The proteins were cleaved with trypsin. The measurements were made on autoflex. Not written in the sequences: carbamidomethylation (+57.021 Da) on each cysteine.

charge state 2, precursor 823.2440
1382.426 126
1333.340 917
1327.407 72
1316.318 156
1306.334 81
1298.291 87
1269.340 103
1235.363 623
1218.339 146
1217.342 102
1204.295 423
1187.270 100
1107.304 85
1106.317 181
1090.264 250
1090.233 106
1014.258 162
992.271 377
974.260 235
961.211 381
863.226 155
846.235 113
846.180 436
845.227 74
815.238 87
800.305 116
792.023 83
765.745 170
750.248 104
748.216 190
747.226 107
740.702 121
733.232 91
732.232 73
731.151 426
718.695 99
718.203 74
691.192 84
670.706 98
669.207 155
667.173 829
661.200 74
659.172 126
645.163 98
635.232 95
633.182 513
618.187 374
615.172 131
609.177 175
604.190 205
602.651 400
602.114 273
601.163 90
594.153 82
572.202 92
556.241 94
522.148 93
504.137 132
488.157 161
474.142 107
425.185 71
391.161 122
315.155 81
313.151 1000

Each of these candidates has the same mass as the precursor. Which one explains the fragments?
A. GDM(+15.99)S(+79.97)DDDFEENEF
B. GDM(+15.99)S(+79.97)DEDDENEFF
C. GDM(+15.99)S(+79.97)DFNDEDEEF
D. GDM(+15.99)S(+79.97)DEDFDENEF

Answer: B, GDM(+15.99)S(+79.97)DEDDENEFF. b and y ions with a match: 1 for A, 10 for B, 3 for C and 4 for D.

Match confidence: 0.99
Peak assignments: 313.151 [y2]; 391.161 [int NEF]; 474.142 [int DDEN]; 504.137 [b5-H3PO4]; 556.241 [y4]; 602.114 [b5]; 633.182 [b6-H3PO4]; 731.151 [b6]; 748.216 [b7-H3PO4]; 800.305 [y6]; 846.180 [b7]; 863.226 [b8-H3PO4]; 961.211 [b8]; 992.271 [b9-H3PO4]; 1090.264 [b9]; 1106.317 [b10-H3PO4]; 1187.270 [b10-NH3]; 1204.295 [b10]; 1235.363 [b11-H3PO4]; 1269.340 [b11-CH4SO]; 1316.318 [b11-NH3]; 1333.340 [b11]; 1382.426 [b12-H3PO4]